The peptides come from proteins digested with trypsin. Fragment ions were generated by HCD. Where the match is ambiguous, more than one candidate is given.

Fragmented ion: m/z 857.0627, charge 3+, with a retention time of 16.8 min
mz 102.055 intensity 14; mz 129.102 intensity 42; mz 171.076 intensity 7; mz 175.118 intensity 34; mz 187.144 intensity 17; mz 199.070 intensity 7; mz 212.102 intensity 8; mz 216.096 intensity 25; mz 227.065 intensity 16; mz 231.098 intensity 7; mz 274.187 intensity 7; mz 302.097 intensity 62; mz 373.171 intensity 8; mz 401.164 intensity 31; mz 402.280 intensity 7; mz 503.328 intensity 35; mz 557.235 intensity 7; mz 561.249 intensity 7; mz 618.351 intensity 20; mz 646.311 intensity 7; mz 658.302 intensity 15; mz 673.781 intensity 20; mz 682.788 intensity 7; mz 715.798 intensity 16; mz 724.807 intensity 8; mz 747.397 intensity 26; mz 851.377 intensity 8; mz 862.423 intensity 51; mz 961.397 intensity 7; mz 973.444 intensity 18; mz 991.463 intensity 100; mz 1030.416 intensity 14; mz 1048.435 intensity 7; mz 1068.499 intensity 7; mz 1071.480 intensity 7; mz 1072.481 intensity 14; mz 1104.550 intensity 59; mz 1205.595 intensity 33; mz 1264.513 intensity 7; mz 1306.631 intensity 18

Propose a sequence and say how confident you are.
(+42.01)-SDGVKESSESTNTTIEDEDTKVR
Estimated confidence: almost certain

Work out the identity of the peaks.
991.463 y_8 | 302.097 b_3 | 1104.550 y_9 | 862.423 y_7 | 503.328 y_4 | 175.118 y_1 | 1205.595 y_10 | 401.164 b_4 | 747.397 y_6 | 216.096 internal TN | 673.781 b_13-H2O^2 | 618.351 y_5 | 1306.631 y_11 | 973.444 y_8-H2O | 227.065 b_2-H2O | 658.302 b_6 | 1030.416 b_10-H2O | 102.055 a_1 | 851.377 parent-NH3^3 | 724.807 b_14-NH3^2 | 373.171 b_7^2 | 274.187 y_2 | 1048.435 b_10 | 682.788 b_13^2 | 402.280 y_3 | 961.397 b_9

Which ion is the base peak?
The ion y_8 accounts for m/z 991.463: the last 8 residues (EDEDTKVR), charge 1+.

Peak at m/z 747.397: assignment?
Peak m/z 747.397 -> y_6: the last 6 residues (EDTKVR), charge 1+.

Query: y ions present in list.
y1, y2, y3, y4, y5, y6, y7, y8, y9, y10 and y11.

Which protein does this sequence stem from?
Calcium/calmodulin-dependent protein kinase type II subunit alpha (CAMK2A, Q9UQM7), residues 324 to 346.